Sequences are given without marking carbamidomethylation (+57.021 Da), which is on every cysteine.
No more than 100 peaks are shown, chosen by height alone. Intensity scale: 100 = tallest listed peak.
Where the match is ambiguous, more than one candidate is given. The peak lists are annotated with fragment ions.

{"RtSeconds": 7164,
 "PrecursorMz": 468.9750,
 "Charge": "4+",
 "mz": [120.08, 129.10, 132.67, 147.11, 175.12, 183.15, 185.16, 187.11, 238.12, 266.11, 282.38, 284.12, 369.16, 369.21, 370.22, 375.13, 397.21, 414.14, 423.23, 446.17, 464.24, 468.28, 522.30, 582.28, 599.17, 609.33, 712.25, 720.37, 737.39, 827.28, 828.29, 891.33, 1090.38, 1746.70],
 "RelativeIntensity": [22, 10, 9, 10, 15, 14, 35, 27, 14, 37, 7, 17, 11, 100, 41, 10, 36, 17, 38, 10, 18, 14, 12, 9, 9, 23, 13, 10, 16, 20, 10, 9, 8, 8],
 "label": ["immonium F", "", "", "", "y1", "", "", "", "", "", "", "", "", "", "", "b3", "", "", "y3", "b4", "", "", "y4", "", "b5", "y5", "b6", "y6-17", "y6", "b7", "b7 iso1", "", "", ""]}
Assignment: MENAELDVPIQSVFTR and an aluminium ion in place of three protons (+23.958 Da), position not fixed by the fragments
Probability correct: 0.90
Protein: Thrombospondin-1 (THBS1, P07996)
Residues: 174-189
Organism: Homo sapiens

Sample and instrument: The sample under study is from Homo sapiens. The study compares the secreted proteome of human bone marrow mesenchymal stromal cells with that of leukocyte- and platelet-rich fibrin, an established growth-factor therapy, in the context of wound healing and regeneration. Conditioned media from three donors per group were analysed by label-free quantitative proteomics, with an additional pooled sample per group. Recorded for this sample: material: L-PRF conditioned medium; extract: conditioned medium, 3 kDa ultrafiltration. The protease here was trypsin. For these measurements the instrument was LTQ Orbitrap Elite and fragmentation was done by HCD.